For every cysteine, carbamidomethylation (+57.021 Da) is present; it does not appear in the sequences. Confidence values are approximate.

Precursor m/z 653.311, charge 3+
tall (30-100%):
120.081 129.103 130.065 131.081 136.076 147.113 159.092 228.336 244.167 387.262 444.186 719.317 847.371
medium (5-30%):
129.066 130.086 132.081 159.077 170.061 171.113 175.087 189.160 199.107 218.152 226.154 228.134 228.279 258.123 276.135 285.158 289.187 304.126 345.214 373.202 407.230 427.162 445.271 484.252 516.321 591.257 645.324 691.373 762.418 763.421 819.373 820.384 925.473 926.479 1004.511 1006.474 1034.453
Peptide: RDGDFQQWYAGLNYPK
Probability: 99%
Backbone bonds with an ion: 10 of 15; Order not shown by the fragments: R1-D4, G11-N13
Peaks accounted for: y1 (147.11), y2 (244.17), y3 (407.23), y6 (691.37), y7 (762.42), y8 (925.47), b4 (444.19), b5 (591.26), b6 (719.32), b7 (847.37), y1-H2O (129.10), y1-NH3 (130.09), y2-H2O (226.15), y7-NH3^2+ (373.20), b4-NH3 (427.16), a7 (819.37), internal-AG (129.07), internal-GL (171.11), internal-LN (228.13), internal-FQ (276.14), internal-GLN (285.16), immonium F (120.08), immonium Y (136.08), immonium W (159.09), a7 isotope (820.38)

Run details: Sample origin: Kingella kingae PYKK081. Sample details: strain: KK03; genotype: wild type; material: purified type IV pili; medium: chocolate agar. Digested with trypsin. Mass spectrometer: Orbitrap Exploris 480.